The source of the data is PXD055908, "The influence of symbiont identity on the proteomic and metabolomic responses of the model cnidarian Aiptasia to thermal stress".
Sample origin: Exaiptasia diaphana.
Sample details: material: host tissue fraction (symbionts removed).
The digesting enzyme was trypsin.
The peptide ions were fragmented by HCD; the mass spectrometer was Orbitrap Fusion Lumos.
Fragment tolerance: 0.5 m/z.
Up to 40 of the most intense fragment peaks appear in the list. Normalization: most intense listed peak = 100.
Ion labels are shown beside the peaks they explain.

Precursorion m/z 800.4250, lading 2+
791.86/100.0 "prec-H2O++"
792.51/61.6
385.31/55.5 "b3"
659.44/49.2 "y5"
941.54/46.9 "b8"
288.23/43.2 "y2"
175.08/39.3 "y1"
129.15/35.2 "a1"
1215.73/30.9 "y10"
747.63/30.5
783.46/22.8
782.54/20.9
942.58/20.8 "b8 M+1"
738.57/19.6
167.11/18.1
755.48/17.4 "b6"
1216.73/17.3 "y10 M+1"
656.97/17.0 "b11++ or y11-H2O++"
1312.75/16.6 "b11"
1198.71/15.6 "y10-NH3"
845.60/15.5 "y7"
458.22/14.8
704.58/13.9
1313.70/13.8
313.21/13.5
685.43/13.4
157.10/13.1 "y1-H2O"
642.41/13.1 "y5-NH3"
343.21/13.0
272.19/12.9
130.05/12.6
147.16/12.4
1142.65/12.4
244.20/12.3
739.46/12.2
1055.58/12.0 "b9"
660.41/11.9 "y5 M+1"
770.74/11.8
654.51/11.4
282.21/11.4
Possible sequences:
1. RLDQLEADNKELR | confident, 99%
PTMs: none; Elemental formula: C66H114N22O24; Theoretical neutral mass: 1598.8376 Da; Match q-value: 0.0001; Protein: Elongation factor 1-delta (A0A913WZJ5); Organism: Exaiptasia diaphana; Order taken from the database: R1-D3, Q4-E6, A7-D8, K10-E11